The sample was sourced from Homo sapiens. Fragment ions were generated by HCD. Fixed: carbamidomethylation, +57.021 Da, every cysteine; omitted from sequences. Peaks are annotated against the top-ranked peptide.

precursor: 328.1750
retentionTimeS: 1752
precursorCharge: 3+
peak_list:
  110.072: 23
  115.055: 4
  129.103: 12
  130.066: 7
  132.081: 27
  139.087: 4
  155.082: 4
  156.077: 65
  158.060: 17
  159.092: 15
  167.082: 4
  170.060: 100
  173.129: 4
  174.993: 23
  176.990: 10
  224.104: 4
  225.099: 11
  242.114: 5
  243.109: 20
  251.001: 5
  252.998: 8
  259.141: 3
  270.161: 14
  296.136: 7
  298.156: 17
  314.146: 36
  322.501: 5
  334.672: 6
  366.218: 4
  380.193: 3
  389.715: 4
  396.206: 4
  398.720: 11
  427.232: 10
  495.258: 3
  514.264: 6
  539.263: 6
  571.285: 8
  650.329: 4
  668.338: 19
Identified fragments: 156.077 (y1) | 243.109 (y2) | 314.146 (y3) | 427.232 (y4) | 514.264 (y5) | 571.285 (y6) | 668.338 (y7) | 334.672 (y7 2+) | 398.720 (y8 2+) | 225.099 (y2-H2O) | 296.136 (y3-H2O) | 650.329 (y7-H2O) | 389.715 (y8-H2O 2+) | 298.156 (b2-NH3) | 539.263 (b5-NH3) | 322.501 (parent-NH3 3+) | 155.082 (PG internal) | 224.104 (PGS-H2O internal) | 242.114 (PGS internal) | 110.072 (imm(H)) | 159.092 (imm(W))
Peptide: WKPGSLASH - 99%
Modifications: none
Elemental formula: C45H67N13O12
Monoisotopic mass: 981.5032 Da
Precursor mass error: -0.0 ppm
Protein: Cyclin-dependent kinase 1 (CDK1, P06493)
Protein positions: 244-252
Organism: Homo sapiens
Precursor neutral mass: 981.503 Da